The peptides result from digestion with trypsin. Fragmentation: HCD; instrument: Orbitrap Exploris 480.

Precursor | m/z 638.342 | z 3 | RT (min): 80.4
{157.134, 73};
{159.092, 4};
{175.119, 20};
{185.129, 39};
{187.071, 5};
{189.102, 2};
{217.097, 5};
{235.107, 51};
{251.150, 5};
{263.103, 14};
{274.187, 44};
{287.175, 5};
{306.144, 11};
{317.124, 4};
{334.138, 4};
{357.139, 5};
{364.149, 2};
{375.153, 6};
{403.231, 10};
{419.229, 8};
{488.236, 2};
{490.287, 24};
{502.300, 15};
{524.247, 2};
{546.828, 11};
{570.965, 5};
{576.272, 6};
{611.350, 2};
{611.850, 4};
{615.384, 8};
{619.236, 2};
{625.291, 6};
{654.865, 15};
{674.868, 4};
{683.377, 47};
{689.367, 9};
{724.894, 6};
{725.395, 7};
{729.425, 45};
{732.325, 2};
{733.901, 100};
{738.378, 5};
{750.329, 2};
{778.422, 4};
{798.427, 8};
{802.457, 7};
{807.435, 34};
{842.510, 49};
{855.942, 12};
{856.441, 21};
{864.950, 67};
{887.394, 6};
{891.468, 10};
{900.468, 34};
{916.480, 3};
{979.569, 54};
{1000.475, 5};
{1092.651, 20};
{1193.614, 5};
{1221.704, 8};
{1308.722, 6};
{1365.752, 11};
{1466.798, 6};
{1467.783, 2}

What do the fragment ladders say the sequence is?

Precursor m/z 638.342, charge 3+, neutral mass 1912.004 Da.

y ions in order from the C-terminus, measured from water plus a proton (19.018):
y1 175.119: +156.101 = R
y2 274.187: +99.068 = V
y3 403.231: +129.044 = E
y4 502.300: +99.069 = V
y5 615.384: +113.084 = L/I
y6 729.425: +114.041 = N
y7 842.510: +113.085 = L/I
y8 979.569: +137.059 = H
y9 1092.651: +113.082 = L/I
y10 1221.704: +129.053 = E
y11 1308.722: +87.018 = S
y12 1365.752: +57.030 = G
y13 1466.798: +101.046 = T
From the final y ion to the full peptide (MH+): 446.21 = a gap (residues unknown)

What the steps support is [446.21 Da]TGSELHLNLVEVR; they leave the rest open. Any L could be I.

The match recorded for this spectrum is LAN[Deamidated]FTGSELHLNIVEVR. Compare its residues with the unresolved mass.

446.21 = LAN[Deamidated]F (calculated 446.217)
The peptide's calculated mass is 1912.005 Da.

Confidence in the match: very high, 99%
Peak assignments: 157.134 (a2), 175.119 (y1), 185.129 (b2), 187.071 (AN[Deamidated] internal), 235.107 (N[Deamidated]F-28 internal), 251.150 (LH internal), 263.103 (N[Deamidated]F internal), 274.187 (y2), 306.144 (FTG internal), 334.138 (AN[Deamidated]F internal), 364.149 (N[Deamidated]FT internal), 375.153 (TGSE internal), 403.231 (y3), 490.287 (y8(2+)), 502.300 (y4), 546.828 (y9(2+)), 611.350 (y10(2+)), 615.384 (y5), 654.865 (y11(2+)), 674.868 (y12-17(2+)), 683.377 (y12(2+)), 724.894 (y13-18(2+)), 725.395 (y13-17(2+)), 729.425 (y6), 733.901 (y13(2+)), 798.427 (y14-18(2+)), 807.435 (y14(2+)), 842.510 (y7), 855.942 (y15-18(2+)), 856.441 (y15-17(2+)), 864.950 (y15(2+)), 891.468 (y16-18(2+)), 900.468 (y16(2+)), 979.569 (y8), 1092.651 (y9), 1221.704 (y10), 1308.722 (y11), 1365.752 (y12), 1466.798 (y13)